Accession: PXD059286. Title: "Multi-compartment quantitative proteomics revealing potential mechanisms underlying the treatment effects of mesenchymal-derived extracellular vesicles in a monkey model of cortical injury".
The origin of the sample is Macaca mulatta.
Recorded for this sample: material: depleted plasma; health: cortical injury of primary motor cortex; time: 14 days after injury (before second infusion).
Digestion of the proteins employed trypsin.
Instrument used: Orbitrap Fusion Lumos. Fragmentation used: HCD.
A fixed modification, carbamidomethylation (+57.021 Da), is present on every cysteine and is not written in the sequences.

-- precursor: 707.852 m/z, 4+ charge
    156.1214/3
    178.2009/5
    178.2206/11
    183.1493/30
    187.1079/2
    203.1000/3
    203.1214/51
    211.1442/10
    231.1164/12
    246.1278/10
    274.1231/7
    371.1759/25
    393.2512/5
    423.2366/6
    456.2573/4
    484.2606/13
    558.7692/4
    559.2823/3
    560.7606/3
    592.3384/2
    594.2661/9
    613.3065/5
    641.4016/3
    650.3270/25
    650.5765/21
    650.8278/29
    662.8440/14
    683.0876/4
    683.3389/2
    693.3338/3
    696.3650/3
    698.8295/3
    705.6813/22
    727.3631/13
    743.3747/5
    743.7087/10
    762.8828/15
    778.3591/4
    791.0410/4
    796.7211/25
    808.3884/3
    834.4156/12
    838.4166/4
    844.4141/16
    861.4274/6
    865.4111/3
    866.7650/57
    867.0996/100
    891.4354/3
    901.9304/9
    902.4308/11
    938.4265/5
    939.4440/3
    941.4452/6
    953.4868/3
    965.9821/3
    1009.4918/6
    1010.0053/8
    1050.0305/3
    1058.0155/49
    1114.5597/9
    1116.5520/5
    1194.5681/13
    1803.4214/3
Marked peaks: 594.2661 y5, 693.3338 y6, 613.3065 y11^2, 662.8440 y12^2, 727.3631 y13^2, 762.8828 y14^2, 844.4141 y15^2, 901.9304 y16^2, 965.9821 y17^2, 1009.4918 y18^2, 1058.0155 y19^2, 705.6813 y19^3, 1114.5597 y20^2, 743.3747 y20^3, 1194.5681 y21^2, 796.7211 y21^3, 834.4156 y22^3, 866.7650 y23^3, 650.3270 y23^4, 683.0876 y24^4, 231.1164 b2, 696.3650 b6-H2O, 203.1214 a2, 183.1493 internal-PI-CO, 187.1079 internal-VS, 211.1442 internal-PI, 246.1278 internal-IC-CO, 274.1231 internal-IC, 371.1759 internal-PIC, 484.2606 internal-PICL, 650.5765 y23^4 M+1, 650.8278 y23^4 M+2, 683.3389 y24^4 M+1, 743.7087 y20^3 M+1, 867.0996 y23^3 M+1, 902.4308 y16^2 M+1
Sequence: VMPICLPSKDYAEVGRVGYVSGW(+31.99)GR - 85%
Modified residues: dioxidation on W23
Backbone bonds with an ion: 16 of 24
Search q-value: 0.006
Observed mass: 2827.379 Da